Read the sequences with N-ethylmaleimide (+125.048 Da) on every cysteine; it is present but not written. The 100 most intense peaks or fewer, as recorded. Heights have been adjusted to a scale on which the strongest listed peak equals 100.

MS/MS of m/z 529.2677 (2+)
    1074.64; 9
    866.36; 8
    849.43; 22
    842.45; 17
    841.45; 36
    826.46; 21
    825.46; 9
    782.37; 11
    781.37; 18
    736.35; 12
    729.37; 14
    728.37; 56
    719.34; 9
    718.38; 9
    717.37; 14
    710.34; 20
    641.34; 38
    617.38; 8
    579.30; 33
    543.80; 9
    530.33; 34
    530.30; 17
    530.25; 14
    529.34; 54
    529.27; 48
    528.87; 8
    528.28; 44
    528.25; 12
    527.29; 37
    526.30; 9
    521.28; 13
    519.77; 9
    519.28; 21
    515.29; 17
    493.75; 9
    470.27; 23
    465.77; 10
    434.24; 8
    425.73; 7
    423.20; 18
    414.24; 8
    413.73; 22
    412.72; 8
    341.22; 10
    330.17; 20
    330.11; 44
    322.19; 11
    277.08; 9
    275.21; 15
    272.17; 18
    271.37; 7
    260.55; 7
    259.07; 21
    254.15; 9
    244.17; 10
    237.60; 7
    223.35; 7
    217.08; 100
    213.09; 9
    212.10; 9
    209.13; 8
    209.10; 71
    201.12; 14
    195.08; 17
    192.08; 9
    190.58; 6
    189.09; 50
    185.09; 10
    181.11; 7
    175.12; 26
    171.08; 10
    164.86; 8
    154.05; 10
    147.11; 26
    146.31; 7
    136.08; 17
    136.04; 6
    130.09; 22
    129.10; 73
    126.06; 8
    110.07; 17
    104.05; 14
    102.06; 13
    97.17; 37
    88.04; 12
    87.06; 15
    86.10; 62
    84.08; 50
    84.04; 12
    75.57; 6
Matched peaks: 217.08 = b_2 | 86.10 = imm(L/I) | 728.37 = y_7 | 189.09 = a_2 | 641.34 = y_6 | 527.29 = y_5 | 841.45 = y_8 | 175.12 = y_1 | 470.27 = y_4 | 330.17 = b_3 | 272.17 = y_2 | 842.45 = y_8 isotope | 87.06 = imm(N) | 729.37 = y_7 isotope | 102.06 = imm(E) | 84.04 = imm(E-H2O) | 412.72 = y_8-NH3 2+
Peptide call: SELSNGPTPR
How sure: high, 99%
Modifications: none
Molecular formula: C43H72N14O17
Calculated monoisotopic mass: 1056.5200 Da
Precursor mass error: +0.8 ppm
Matched intensity: 31%
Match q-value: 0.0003
Source protein: AT11715p (muskelin, Q8MR83)
Location: 345-354
Neutral mass: 1056.521 Da
Probably mixed in: EM[+15.9949]AMGVM[+15.9949]TR [z=2] - 277.08 = b_2 | 423.20 = y_3 | 579.30 = y_5 | 710.34 = y_6 | 781.37 = y_7

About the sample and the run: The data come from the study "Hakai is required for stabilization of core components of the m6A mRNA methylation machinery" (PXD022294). Taxonomy: Drosophila melanogaster. Recorded for this sample: strain: S2R+; material: cells; genotype: control knockdown (lacZ dsRNA). Peptides were produced with trypsin as the protease. Instrument and fragmentation method: Q Exactive Plus, HCD.